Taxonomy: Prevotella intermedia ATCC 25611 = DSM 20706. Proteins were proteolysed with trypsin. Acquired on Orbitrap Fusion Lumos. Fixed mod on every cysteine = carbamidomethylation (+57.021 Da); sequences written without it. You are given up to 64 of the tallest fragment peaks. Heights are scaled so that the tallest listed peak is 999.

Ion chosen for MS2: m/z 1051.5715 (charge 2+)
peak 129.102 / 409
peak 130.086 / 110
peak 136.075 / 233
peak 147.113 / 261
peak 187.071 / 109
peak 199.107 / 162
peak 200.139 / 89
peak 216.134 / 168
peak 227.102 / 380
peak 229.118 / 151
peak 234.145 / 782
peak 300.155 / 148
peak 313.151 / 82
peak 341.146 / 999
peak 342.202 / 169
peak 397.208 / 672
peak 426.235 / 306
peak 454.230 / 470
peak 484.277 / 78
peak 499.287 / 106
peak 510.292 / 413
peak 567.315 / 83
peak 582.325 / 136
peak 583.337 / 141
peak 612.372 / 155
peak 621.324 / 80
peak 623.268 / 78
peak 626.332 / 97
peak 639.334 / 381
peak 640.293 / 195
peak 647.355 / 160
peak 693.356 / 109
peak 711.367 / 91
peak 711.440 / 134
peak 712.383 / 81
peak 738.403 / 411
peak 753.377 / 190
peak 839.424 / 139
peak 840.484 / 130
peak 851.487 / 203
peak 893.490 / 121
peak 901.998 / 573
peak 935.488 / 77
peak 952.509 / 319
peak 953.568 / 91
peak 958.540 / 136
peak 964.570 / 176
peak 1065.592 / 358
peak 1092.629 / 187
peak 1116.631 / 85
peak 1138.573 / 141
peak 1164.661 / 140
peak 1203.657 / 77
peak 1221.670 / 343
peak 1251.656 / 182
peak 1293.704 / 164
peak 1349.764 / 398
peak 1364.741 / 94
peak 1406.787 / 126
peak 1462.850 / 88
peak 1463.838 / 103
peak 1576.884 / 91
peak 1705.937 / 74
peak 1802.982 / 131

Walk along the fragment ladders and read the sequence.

Precursor at m/z 1051.5715 and 2+, hence neutral mass 2101.128 Da.

The y-ion series, read from the C-terminus, with a start of 19.018 (water plus a proton):
y1 147.113: +128.095 = K
y2 234.145: +87.032 = S
y4 510.292: +276.147 = a gap that fits L/I + Y (order open)
y5 639.334: +129.042 = E
y6 738.403: +99.069 = V
y7 851.487: +113.084 = L/I
y8 964.570: +113.083 = L/I
y9 1092.629: +128.059 = Q
y10 1221.670: +129.041 = E
y11 1349.764: +128.094 = K
y12 1462.850: +113.086 = L/I
y13 1576.884: +114.034 = N
y15 1802.982: +226.098 = a gap that fits E + P (order open)
Last y ion to MH+: 299.15 = a gap that fits L/I + W (order open)

Reading the b ions from the N-terminus, with a proton (1.007) as the start:
b? 187.071: +186.064 = a gap that fits W, or A + D, or E + G (order open)
b? 300.155: +113.084 = L/I
b? 397.208: +97.053 = P
b? 640.293: +243.085 = a gap that fits D + Q, or E + N, or G + W (order open)
b? 753.377: +113.084 = L/I
b? 1138.573: +385.196 = a gap (residues unknown)
b? 1251.656: +113.083 = L/I
b? 1364.741: +113.085 = L/I
b? 1705.937: +341.196 = a gap (residues unknown)
End of the b ladder to MH+ - H2O: 378.19 = a gap (residues unknown)

Across the two ladders, b 397.208 to the complement of y 1576.884: 129.05 = E
Across the two ladders, b 1705.937 to the complement of y 510.292: 113.09 = L/I
Across the two ladders, b 1705.937 to the complement of y 234.145: 163.06 = Y

Together the steps give <gap 186.064>LPENLKEQLLVELYSK, with each open stretch written as its mass. Each L may be isoleucine.

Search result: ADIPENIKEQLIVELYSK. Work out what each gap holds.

AD accounts for the 186.064 gap (calc. 186.064).
Whole peptide: calculated 2101.131 Da, measured 2101.128.

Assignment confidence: 0.99
Interpreted peaks: 147.113 is y1+, 234.145 is y2+, 510.292 is y4+, 639.334 is y5+, 738.403 is y6+, 851.487 is y7+, 964.570 is y8+, 1092.629 is y9+, 1221.670 is y10+, 1349.764 is y11+, 1462.850 is y12+, 1576.884 is y13+, 1802.982 is y15+, 901.998 is y15++, 958.540 is y16++, 187.071 is b2+, 300.155 is b3+, 397.208 is b4+, 640.293 is b6+, 753.377 is b7+, 1138.573 is b10+, 1251.656 is b11+, 626.332 is b11++, 1364.741 is b12+, 1705.937 is b15+, 129.102 is y1-H2O+, 130.086 is y1-NH3+, 216.134 is y2-H2O+, 621.324 is y5-H2O+, 1203.657 is y10-H2O+, 893.490 is y15-NH3++, 623.268 is b6-NH3+, 199.107 is int. PE-CO, 227.102 is int. PE, 229.118 is int. DI, 341.146 is int. PEN, 342.202 is int. IVE, 454.230 is int. IPEN, 484.277 is int. EQLI, 499.287 is int. IKEQ, 582.325 is int. PENIK, 711.367 is int. PENIKE, 136.075 is imm Y